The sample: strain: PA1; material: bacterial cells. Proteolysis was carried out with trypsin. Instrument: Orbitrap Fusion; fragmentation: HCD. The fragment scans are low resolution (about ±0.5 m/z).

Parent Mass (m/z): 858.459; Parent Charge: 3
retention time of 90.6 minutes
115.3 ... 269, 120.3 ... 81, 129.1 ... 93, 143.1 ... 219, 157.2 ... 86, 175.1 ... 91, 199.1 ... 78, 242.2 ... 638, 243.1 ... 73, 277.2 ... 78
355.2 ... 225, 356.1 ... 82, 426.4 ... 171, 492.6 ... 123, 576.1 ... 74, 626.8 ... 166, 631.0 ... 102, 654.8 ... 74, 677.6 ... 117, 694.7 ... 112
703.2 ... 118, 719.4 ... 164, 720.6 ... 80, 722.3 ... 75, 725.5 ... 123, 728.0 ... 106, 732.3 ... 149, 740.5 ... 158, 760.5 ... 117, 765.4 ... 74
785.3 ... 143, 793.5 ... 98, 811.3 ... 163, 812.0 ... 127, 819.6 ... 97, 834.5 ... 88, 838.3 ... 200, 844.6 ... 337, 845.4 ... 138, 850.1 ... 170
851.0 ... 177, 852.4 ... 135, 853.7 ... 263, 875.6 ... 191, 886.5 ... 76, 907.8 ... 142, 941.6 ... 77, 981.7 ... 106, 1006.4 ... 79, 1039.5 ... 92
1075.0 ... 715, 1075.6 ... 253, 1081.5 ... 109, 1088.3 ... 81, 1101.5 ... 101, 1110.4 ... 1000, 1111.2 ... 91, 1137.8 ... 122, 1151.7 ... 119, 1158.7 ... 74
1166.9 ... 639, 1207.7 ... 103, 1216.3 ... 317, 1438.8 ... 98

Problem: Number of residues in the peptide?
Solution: 23 residues long.

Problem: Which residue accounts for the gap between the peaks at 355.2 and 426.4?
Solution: Between the peaks lies a gap of 71.2, matching alanine (A), for which the residue mass is 71.0.

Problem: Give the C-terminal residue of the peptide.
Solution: Arginine (R).

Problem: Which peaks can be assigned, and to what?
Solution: 120.3 -> imm. F; 143.1 -> b1; 157.2 -> y1-H2O; 175.1 -> y1; 242.2 -> b2; 355.2 -> b3; 426.4 -> b4; 576.1 -> y9++; 654.8 -> y17+++; 719.4 -> y12++; 740.5 -> y20+++; 760.5 -> y6; 811.3 -> y22+++; 850.1 -> b16++; 852.4 -> parent-H2O+++; 875.6 -> y7; 907.8 -> b17++; 981.7 -> y17++; 1075.0 -> y19++; 1110.4 -> y20++; 1166.9 -> y21++; 1216.3 -> y22++

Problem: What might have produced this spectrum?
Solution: [+43.0058]-VVIAGEVRGPDSVTFKDLEELTR
Conf.: strong, 90%

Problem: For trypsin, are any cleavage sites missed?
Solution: 2, after R8 and K16.